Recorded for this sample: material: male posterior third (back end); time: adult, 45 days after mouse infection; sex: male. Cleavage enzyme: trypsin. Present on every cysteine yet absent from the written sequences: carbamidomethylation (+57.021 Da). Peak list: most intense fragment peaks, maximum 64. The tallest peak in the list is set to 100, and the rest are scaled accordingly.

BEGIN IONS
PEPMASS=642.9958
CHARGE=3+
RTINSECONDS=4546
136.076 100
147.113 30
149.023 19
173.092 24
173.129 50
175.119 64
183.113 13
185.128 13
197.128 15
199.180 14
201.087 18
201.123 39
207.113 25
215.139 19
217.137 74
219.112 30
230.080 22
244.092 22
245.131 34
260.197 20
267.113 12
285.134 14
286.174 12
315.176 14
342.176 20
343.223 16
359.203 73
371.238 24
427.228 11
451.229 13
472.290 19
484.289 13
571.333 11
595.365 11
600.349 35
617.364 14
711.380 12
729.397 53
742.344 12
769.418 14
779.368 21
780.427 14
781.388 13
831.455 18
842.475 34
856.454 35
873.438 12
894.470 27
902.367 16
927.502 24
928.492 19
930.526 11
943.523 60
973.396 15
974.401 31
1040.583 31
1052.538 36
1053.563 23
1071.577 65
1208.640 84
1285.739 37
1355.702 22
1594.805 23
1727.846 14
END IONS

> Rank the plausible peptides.
VTDQQFHQTIEQIPSR [almost certain]

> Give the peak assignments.
175.119  y1
359.203  y3
472.290  y4
600.349  y5
729.397  y6
842.475  y7
943.523  y8
1071.577  y9
1208.640  y10
1355.702  y11
201.123  b2
342.176  y3-NH3
711.380  y6-H2O
1053.563  y9-H2O
1594.805  y13-NH3
183.113  b2-H2O
173.129  a2

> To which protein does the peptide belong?
Uncharacterized protein (A0A5K4FB47), residues 138 to 153.

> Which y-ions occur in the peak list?
y1, y3, y4, y5, y6, y7, y8, y9, y10 and y11.

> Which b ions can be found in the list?
b2.

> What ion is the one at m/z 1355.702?
The peak at m/z 1355.702 comes from y11, that is, the last 11 residues (FHQTIEQIPSR), charge 1+.